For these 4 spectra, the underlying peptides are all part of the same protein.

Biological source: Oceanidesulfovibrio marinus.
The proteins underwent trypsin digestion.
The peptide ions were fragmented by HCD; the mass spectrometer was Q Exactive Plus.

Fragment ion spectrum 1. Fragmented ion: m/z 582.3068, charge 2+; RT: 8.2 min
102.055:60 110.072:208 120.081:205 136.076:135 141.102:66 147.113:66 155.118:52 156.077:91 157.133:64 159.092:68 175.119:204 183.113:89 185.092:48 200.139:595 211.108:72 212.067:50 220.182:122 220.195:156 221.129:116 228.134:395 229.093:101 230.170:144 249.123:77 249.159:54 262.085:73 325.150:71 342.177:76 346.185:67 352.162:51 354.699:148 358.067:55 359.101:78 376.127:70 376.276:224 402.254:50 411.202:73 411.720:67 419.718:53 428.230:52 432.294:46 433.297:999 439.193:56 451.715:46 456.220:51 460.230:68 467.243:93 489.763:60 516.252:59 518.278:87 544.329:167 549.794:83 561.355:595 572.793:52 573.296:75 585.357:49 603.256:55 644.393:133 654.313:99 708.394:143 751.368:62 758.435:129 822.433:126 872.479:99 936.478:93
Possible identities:
  NLNNM[Oxidation]QGK[TMT6plex]: 99%
Fragment ions:
102.055 60 ?
110.072 208 ?
120.081 205 ?
136.076 135 ?
141.102 66 ?
147.113 66 ?
155.118 52 ?
156.077 91 ?
157.133 64 ?
159.092 68 ?
175.119 204 ?
183.113 89 ?
185.092 48 ?
200.139 595 a2
211.108 72 b2-17
212.067 50 ?
220.182 122 ?
220.195 156 ?
221.129 116 ?
228.134 395 b2
229.093 101 int NN
230.170 144 cleaved tag
249.123 77 ?
249.159 54 ?
262.085 73 int NM[Oxidation]
325.150 71 b3-17
342.177 76 b3
346.185 67 y4-17^2
352.162 51 ?
354.699 148 y4^2
358.067 55 ?
359.101 78 ?
376.127 70 int NNM[Oxidation]
376.276 224 y1
402.254 50 ?
411.202 73 ?
411.720 67 y5^2
419.718 53 ?
428.230 52 ?
432.294 46 ?
433.297 999 y2
439.193 56 b4-17
451.715 46 ?
456.220 51 b4
460.230 68 y6-17^2
467.243 93 ?
489.763 60 ?
516.252 59 ?
518.278 87 ?
544.329 167 y3-17
549.794 83 ?
561.355 595 y3
572.793 52 ?
573.296 75 prec-18^2
585.357 49 ?
603.256 55 b5
644.393 133 y4-64
654.313 99 ?
708.394 143 y4
751.368 62 ?
758.435 129 y5-64
822.433 126 y5
872.479 99 y6-64
936.478 93 y6

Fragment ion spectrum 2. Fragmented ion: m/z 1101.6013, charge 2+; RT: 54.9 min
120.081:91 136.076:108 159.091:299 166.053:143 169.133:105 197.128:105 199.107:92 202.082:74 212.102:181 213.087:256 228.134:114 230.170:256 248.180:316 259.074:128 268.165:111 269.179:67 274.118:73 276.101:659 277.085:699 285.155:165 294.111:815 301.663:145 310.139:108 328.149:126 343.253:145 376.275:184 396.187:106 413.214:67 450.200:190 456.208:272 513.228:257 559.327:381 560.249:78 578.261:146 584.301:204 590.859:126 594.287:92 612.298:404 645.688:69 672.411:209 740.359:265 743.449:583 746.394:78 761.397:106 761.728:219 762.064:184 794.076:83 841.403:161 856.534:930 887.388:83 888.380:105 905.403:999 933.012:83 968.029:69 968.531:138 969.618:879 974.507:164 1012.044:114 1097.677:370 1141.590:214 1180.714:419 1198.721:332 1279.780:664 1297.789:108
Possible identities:
  [TMT6plex]-LTDLALIQTVPTEQGVQM[Oxidation]: 99%
Fragment ions:
120.081 91 ?
136.076 108 ?
159.091 299 ?
166.053 143 y1
169.133 105 int VP-28
197.128 105 int VP
199.107 92 int PT
202.082 74 ?
212.102 181 ?
213.087 256 ?
228.134 114 int VQ
230.170 256 cleaved tag
248.180 316 ?
259.074 128 ?
268.165 111 ?
269.179 67 ?
274.118 73 ?
276.101 659 y2-18
277.085 699 y2-17
285.155 165 int QGV
294.111 815 y2
301.663 145 ?
310.139 108 int PTE-18
328.149 126 int PTE
343.253 145 b1
376.275 184 ?
396.187 106 ?
413.214 67 int QGVQ
450.200 190 y4
456.208 272 int PTEQ
513.228 257 int PTEQG
559.327 381 b3
560.249 78 ?
578.261 146 y5
584.301 204 ?
590.859 126 ?
594.287 92 ?
612.298 404 int PTEQGV
645.688 69 ?
672.411 209 b4
740.359 265 ?
743.449 583 b5
746.394 78 ?
761.397 106 ?
761.728 219 ?
762.064 184 ?
794.076 83 ?
841.403 161 y8-64
856.534 930 b6
887.388 83 y8-18
888.380 105 y8-17
905.403 999 y8
933.012 83 ?
968.029 69 ?
968.531 138 ?
969.618 879 b7
974.507 164 ?
1012.044 114 ?
1097.677 370 b8
1141.590 214 ?
1180.714 419 b9-18
1198.721 332 b9
1279.780 664 b10-18
1297.789 108 b10

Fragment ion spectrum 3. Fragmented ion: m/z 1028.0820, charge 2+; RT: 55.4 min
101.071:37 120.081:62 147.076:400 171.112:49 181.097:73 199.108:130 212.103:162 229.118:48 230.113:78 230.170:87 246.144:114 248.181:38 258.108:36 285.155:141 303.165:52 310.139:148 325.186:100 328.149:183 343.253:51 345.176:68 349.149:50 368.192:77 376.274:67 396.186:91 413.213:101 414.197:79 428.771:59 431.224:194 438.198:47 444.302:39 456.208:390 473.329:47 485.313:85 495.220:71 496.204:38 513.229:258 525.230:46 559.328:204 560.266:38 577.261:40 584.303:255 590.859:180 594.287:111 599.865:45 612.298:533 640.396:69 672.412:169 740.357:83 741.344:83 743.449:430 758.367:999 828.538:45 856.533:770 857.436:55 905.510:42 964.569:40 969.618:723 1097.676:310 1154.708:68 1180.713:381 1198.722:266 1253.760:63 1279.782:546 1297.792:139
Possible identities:
  [TMT6plex]-LTDLALIQTVPTEQGVQ: 99%
Fragment ions:
101.071 37 Imm-Q
120.081 62 ?
147.076 400 y1
171.112 49 int PT-28
181.097 73 int PT-18
199.108 130 int PT
212.103 162 int QT-18
229.118 48 y2-17
230.113 78 int QT
230.170 87 cleaved tag
246.144 114 y2
248.181 38 ?
258.108 36 int EQ
285.155 141 y3-18
303.165 52 y3
310.139 148 int PTE-18
325.186 100 ?
328.149 183 int PTE
343.253 51 b1
345.176 68 ?
349.149 50 ?
368.192 77 ?
376.274 67 ?
396.186 91 ?
413.213 101 y4-18
414.197 79 y4-17
428.771 59 ?
431.224 194 y4
438.198 47 ?
444.302 39 b2
456.208 390 int PTEQ
473.329 47 ?
485.313 85 ?
495.220 71 ?
496.204 38 ?
513.229 258 int PTEQG
525.230 46 ?
559.328 204 b3
560.266 38 y5
577.261 40 ?
584.303 255 ?
590.859 180 ?
594.287 111 ?
599.865 45 ?
612.298 533 int PTEQGV
640.396 69 ?
672.412 169 b4
740.357 83 y7-18
741.344 83 y7-17
743.449 430 b5
758.367 999 y7
828.538 45 a6
856.533 770 b6
857.436 55 y8
905.510 42 ?
964.569 40 ?
969.618 723 b7
1097.676 310 b8
1154.708 68 ?
1180.713 381 b9-18
1198.722 266 b9
1253.760 63 ?
1279.782 546 b10-18
1297.792 139 b10

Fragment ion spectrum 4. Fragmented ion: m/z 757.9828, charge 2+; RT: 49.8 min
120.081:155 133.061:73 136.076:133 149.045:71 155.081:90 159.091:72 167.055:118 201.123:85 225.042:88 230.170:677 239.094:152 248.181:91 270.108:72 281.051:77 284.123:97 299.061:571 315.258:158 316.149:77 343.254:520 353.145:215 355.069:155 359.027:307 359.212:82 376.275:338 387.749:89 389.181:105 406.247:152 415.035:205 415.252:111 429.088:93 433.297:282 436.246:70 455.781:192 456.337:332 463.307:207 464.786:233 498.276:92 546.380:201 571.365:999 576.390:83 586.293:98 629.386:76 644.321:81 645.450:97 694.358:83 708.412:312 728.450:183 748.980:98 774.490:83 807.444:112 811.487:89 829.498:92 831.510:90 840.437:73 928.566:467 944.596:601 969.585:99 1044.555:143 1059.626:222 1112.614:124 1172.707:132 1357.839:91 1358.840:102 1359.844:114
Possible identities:
  [TMT6plex]-LIN[Deamidated]GELVLGK[TMT6plex]: 99%
Fragment ions:
120.081 155 ?
133.061 73 ?
136.076 133 ?
149.045 71 ?
155.081 90 ?
159.091 72 ?
167.055 118 ?
201.123 85 ?
225.042 88 ?
230.170 677 cleaved tag
239.094 152 ?
248.181 91 ?
270.108 72 ?
281.051 77 ?
284.123 97 ?
299.061 571 ?
315.258 158 a1
316.149 77 ?
343.254 520 b1
353.145 215 ?
355.069 155 ?
359.027 307 ?
359.212 82 ?
376.275 338 y1
387.749 89 ?
389.181 105 ?
406.247 152 ?
415.035 205 ?
415.252 111 ?
429.088 93 ?
433.297 282 y2
436.246 70 ?
455.781 192 ?
456.337 332 b2
463.307 207 ?
464.786 233 ?
498.276 92 ?
546.380 201 y3
571.365 999 b3
576.390 83 ?
586.293 98 ?
629.386 76 ?
644.321 81 ?
645.450 97 y4
694.358 83 ?
708.412 312 ?
728.450 183 ?
748.980 98 prec-18^2
774.490 83 ?
807.444 112 ?
811.487 89 ?
829.498 92 ?
831.510 90 ?
840.437 73 ?
928.566 467 ?
944.596 601 y7
969.585 99 b7
1044.555 143 ?
1059.626 222 y8
1112.614 124 ?
1172.707 132 y9
1357.839 91 ?
1358.840 102 ?
1359.844 114 ?

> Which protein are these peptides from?
Uncharacterized protein (DQK91_02230, A0A6P1ZN31).

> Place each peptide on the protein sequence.
LINGELVLGK (10-19), LTDLALIQTVPTEQGVQ (27-43), LTDLALIQTVPTEQGVQM (27-44), NLNNMQGK (98-105).

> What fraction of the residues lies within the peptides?
Out of 118 residues, 36; that is 31%.